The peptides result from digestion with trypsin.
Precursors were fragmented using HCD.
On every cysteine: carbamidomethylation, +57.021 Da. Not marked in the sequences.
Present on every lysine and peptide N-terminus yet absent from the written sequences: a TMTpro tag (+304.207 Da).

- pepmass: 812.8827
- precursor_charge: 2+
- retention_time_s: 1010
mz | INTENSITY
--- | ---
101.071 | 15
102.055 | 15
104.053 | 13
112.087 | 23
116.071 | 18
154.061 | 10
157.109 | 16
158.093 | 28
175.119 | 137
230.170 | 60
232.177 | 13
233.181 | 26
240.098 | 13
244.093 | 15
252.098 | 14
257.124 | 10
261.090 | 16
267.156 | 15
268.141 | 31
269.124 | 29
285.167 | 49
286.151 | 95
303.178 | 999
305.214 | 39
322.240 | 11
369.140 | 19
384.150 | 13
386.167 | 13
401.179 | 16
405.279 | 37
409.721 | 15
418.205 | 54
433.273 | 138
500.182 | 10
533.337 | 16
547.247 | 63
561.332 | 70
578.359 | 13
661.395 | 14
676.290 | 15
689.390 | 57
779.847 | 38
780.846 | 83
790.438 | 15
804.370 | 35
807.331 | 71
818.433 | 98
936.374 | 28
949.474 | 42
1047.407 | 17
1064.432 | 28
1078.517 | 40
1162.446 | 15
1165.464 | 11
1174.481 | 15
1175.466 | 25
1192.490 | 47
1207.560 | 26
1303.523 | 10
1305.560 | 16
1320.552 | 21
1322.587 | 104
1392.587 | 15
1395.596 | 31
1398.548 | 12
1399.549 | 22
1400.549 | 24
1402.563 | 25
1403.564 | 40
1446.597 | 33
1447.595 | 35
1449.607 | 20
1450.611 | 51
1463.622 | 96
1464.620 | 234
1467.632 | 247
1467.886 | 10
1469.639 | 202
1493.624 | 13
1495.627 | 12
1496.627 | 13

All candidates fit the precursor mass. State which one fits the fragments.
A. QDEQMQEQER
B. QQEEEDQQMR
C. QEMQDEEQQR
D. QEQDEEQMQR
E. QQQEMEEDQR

E, that is, QQQEMEEDQR. Ion matches (b and y): 3 for A, 5 for B, 5 for C, 5 for D and 17 for E.

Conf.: very strong, 99%
Assigned peaks:
m/z 101.071: immonium Q
m/z 102.055: immonium E
m/z 104.053: immonium M
m/z 112.087: immonium R-NH3
m/z 157.109: y1-H2O
m/z 158.093: y1-NH3
m/z 175.119: y1
m/z 244.093: int(DQ)
m/z 257.124: int(QQ)
m/z 261.090: int(EM)
m/z 285.167: y2-H2O
m/z 286.151: y2-NH3
m/z 303.178: y2
m/z 305.214: cleaved tag
m/z 386.167: int(QQE)
m/z 401.179: y3-NH3
m/z 405.279: a1
m/z 418.205: y3
m/z 433.273: b1
m/z 533.337: a2
m/z 547.247: y4
m/z 561.332: b2
m/z 661.395: a3
m/z 676.290: y5
m/z 689.390: b3
m/z 790.438: a4
m/z 804.370: p-NH3^2
m/z 807.331: y6
m/z 818.433: b4
m/z 936.374: y7
m/z 949.474: b5
m/z 1047.407: y8-NH3
m/z 1064.432: y8
m/z 1078.517: b6
m/z 1174.481: y9-H2O
m/z 1175.466: y9-NH3
m/z 1192.490: y9
m/z 1207.560: b7
m/z 1305.560: b8-NH3
m/z 1322.587: b8